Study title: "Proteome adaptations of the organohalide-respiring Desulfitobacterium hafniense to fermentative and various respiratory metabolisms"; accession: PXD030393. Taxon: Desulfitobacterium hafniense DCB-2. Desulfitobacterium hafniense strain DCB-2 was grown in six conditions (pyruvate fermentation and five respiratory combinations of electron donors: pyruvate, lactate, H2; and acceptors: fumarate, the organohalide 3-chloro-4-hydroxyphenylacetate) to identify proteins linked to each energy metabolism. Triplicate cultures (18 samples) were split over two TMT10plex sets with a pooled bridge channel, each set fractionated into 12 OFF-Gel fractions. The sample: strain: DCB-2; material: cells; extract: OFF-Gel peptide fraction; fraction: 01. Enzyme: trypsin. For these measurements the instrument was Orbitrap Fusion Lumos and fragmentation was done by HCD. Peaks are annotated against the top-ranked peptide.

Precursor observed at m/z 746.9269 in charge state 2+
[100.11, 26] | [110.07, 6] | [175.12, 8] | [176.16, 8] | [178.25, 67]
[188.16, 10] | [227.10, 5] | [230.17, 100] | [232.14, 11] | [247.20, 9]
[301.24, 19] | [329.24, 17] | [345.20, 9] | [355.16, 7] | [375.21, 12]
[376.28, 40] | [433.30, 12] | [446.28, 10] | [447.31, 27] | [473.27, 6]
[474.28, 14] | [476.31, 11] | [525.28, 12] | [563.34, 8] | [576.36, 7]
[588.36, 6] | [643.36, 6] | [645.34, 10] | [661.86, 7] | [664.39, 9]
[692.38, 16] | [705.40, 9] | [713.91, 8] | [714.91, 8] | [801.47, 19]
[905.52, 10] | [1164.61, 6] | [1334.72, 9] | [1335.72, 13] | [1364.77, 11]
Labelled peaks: 376.28 (y1), 447.31 (y2), 801.47 (y5), 1164.61 (y8), 329.24 (b1), 476.31 (b2), 563.34 (b3), 692.38 (b4), 301.24 (a1), 664.39 (a4), 355.16 (internal-PEQ), 230.17 (tag ion)
Potential peptides: {"(+229.16)-VFSEPEQAK(+229.16)": "98%"}
Backbone bonds with an ion: 6 of 8 | Protein: Phosphoribosylamine--glycine ligase (purD, B8FP07) | Position in protein: 122-130 | Taxon: Desulfitobacterium hafniense | Precursor neutral mass: 1491.839 Da